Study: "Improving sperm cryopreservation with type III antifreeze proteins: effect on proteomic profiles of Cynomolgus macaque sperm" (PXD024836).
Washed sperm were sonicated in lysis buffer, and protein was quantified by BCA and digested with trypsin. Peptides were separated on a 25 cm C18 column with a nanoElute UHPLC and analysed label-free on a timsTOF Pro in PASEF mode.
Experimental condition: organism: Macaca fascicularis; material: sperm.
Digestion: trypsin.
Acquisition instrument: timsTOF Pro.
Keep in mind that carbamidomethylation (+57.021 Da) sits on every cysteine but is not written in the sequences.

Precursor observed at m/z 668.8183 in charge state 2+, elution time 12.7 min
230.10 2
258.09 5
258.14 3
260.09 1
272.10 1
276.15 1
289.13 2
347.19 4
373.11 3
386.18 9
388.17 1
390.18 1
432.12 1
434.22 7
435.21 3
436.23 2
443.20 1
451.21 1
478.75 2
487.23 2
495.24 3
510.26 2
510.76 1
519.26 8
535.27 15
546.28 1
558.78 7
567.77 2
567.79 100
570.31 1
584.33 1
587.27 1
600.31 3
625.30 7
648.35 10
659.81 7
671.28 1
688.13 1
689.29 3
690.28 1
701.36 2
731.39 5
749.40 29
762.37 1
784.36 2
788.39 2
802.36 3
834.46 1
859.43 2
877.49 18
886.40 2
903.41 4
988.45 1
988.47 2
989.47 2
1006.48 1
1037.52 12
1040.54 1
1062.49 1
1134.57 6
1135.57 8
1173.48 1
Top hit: SDPCKTLTSAEK (99%)
Modifications: only the fixed ones
Formula: C54H93N15O22S
Theoretical neutral mass: 1335.6340 Da
Explained intensity: 82%
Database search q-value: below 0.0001
Peak identities:
258.09	internal PC
258.14	y2-H2O
276.15	y2
289.13	internal CK
347.19	y3
373.11	internal DPC
390.18	internal CKT
434.22	y4
443.20	b8-H2O²⁺
487.23	internal PCKT
510.26	y9-H2O²⁺
510.76	y9-NH3²⁺
519.26	y9²⁺
535.27	y5
558.78	y10-H2O²⁺
567.79	y10²⁺
600.31	internal PCKTL
625.30	y11²⁺
648.35	y6
659.81	precursor-H2O²⁺
671.28	b6-H2O
689.29	b6
701.36	internal PCKTLT
731.39	y7-H2O
749.40	y7
784.36	b7-H2O
802.36	b7
877.49	y8
886.40	b8-NH3
903.41	b8
1037.52	y9
1134.57	y10
1173.48	b11-NH3